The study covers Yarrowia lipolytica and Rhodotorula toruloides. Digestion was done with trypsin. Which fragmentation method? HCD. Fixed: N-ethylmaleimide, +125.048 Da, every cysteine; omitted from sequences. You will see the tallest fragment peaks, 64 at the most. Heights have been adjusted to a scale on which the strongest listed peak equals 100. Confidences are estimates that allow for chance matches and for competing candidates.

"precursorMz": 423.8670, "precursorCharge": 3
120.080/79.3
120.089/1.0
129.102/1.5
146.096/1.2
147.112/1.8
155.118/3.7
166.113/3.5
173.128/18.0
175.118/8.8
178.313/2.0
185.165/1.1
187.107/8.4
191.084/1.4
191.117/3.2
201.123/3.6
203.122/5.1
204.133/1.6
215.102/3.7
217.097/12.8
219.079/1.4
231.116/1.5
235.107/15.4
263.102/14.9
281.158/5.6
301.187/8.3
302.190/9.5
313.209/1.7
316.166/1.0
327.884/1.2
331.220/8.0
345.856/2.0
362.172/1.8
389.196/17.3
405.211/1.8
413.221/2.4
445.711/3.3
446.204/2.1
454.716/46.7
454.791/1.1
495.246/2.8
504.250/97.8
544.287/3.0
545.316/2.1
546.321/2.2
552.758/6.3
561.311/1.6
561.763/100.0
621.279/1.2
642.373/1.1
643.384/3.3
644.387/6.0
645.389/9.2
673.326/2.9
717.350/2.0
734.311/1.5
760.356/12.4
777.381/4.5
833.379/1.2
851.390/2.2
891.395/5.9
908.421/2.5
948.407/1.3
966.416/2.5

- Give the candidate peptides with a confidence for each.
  {"FDVMSETERR": 0.99}

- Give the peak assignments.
  561.763	y9^2
504.250	y8^2
120.080	imm(F)
454.716	y7^2
389.196	y6^2
235.107	a2
263.102	b2
760.356	y6-NH3
175.118	y1
187.107	internal DV-CO
331.220	y2
552.758	y9-H2O^2
891.395	y7-NH3
281.158	y4^2
203.122	internal VM-CO
777.381	y6
215.102	internal DV
166.113	y2^2
445.711	y7-H2O^2
544.287	y4-NH3
673.326	y5-NH3
495.246	y8-H2O^2
908.421	y7
446.204	y7-NH3^2
362.172	b3
313.209	y2-H2O
561.311	y4
231.116	internal VM
219.079	internal MS
191.084	internal MS-CO

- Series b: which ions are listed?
  b2 and b3.

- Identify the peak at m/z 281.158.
  The m/z 281.158 peak is y4^2, meaning the last 4 residues (TERR), charge 2+.

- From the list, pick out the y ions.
  y1, y2, y4, y6, y7, y8 and y9.